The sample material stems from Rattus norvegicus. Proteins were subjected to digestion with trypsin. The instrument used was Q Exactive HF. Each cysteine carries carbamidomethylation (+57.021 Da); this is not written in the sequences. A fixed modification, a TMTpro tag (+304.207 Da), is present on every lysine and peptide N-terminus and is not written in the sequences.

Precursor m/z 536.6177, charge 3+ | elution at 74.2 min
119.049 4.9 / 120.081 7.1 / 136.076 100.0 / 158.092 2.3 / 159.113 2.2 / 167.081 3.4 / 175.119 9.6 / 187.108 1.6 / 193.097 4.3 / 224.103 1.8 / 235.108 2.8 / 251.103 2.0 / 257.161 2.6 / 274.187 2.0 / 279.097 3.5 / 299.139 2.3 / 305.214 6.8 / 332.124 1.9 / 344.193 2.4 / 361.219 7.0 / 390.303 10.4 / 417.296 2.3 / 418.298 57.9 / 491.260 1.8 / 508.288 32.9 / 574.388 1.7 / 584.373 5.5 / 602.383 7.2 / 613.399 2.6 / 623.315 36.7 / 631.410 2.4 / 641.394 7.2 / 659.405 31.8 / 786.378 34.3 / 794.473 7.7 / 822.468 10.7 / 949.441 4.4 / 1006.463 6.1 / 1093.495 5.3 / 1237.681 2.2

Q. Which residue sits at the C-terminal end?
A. R (arginine).

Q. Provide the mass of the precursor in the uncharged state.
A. The m/z less the proton mass (1.00728), all multiplied by 3, is 1606.831 Da.

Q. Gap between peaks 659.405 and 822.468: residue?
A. Observed difference: 163.063. Matching residue: tyrosine (Y). Residue mass: 163.063.

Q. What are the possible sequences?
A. LPSGYYDFSVR (almost certain)

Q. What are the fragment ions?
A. imm. F (120.081), imm. Y (136.076), y1-NH3 (158.092), SV-CO internal (159.113), y1 (175.119), SV internal (187.108), FS internal (235.108), YD-CO internal (251.103), y2-NH3 (257.161), y2 (274.187), YD internal (279.097), tag ion (305.214), y3-NH3 (344.193), y3 (361.219), a1 (390.303), b1 (418.298), y4-NH3 (491.260), y4 (508.288), a3 (574.388), b3-H2O (584.373), b3 (602.383), y5 (623.315), a4 (631.410), b4-H2O (641.394), b4 (659.405), y6 (786.378), a5 (794.473), b5 (822.468), y7 (949.441), y8 (1006.463), y9 (1093.495)

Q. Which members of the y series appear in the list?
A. y1, y2, y3, y4, y5, y6, y7, y8 and y9.